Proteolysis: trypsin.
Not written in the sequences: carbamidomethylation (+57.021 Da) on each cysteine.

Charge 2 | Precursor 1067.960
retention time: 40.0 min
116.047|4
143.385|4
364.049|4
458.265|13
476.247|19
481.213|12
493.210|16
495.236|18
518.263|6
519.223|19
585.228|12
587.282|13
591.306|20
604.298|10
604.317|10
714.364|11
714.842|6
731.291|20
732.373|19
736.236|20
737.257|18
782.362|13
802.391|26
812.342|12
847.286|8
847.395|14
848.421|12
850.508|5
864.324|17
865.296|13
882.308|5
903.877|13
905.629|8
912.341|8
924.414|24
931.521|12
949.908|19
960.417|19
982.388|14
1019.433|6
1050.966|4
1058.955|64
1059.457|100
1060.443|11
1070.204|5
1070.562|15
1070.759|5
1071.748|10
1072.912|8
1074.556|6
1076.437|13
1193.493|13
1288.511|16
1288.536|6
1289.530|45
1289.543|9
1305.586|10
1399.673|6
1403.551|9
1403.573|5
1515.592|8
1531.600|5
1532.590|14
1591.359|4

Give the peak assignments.
476.247 = b4; 493.210 = y4; 587.282 = b6-NH3; 604.317 = b6; 714.364 = b7-H2O; 732.373 = b7; 736.236 = y5; 847.286 = y6-NH3; 847.395 = b8; 903.877 = y15++; 960.417 = y16++; 1058.955 = p-H2O++; 1059.457 = b10; 1076.437 = y8; 1288.536 = y10; 1399.673 = b13; 1403.551 = y11; 1531.600 = y12

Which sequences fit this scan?
QSLFGAQDPDLVQY(ph)ADCK
Chance of being right: 99%

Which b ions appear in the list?
b4, b6, b7, b8, b10 and b13.

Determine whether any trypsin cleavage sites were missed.
Missed cleavages: none.